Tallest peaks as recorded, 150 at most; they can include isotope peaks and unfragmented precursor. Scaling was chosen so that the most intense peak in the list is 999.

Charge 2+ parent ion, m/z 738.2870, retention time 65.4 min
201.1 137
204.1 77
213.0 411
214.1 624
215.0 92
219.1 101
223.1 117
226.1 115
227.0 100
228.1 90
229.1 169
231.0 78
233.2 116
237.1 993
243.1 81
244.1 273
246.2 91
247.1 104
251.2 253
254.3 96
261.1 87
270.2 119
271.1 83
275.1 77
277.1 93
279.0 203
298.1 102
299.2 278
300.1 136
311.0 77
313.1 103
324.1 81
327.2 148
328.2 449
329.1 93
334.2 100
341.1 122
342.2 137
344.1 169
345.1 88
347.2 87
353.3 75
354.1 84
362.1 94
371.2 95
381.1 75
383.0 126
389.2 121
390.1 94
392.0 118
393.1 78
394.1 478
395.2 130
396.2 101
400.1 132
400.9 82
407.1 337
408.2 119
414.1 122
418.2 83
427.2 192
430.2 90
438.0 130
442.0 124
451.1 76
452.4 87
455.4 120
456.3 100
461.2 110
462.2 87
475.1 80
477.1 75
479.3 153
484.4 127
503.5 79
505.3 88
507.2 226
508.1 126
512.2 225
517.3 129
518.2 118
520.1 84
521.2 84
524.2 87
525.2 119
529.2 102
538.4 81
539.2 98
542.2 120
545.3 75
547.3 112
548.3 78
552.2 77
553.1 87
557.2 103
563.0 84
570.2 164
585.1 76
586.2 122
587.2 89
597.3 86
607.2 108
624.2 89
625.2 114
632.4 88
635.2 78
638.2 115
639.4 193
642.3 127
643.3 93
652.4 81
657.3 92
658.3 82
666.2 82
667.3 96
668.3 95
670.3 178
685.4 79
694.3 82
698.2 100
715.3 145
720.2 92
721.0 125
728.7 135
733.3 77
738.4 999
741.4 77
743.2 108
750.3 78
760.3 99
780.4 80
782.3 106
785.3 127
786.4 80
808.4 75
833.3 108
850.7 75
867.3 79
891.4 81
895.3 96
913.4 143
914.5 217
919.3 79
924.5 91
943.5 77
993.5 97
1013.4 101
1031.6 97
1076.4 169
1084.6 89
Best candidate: YDDLYDQYYSM - 99%
Calculated monoisotopic mass: 1474.5599 Da | Mass error: -0.3 ppm | Matched intensity: 18% | Backbone bonds with an ion: 8 of 10 | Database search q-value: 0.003 | Precursor neutral mass: 1474.559 Da | Stretches of unproven order: Y1-D2, S10-M11
What each peak is: 237.1 [y2] | 394.1 [b3] | 251.2 [a2] | 507.2 [b4] | 279.0 [b2] | 670.3 [b5] | 1076.4 [b8] | 479.3 [a4] | 913.4 [b7] | 400.1 [y3] | 395.2 [b3+i] | 785.3 [b6] | 895.3 [b7-H2O] | 261.1 [b2-H2O] | 786.4 [b6+i] | 545.3 [y4-H2O]

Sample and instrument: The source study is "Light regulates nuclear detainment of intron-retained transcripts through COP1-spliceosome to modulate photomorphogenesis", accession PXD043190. Biological source: Arabidopsis thaliana. Conditions of this sample: genotype: DCS5 overexpression (YFP tag); treatment: immunoprecipitation bait DCS5 (YFP tag). Proteins were proteolysed with trypsin. Mass spectrometer Orbitrap Fusion, fragmentation HCD. The fragment scans are low resolution (about ±0.5 m/z).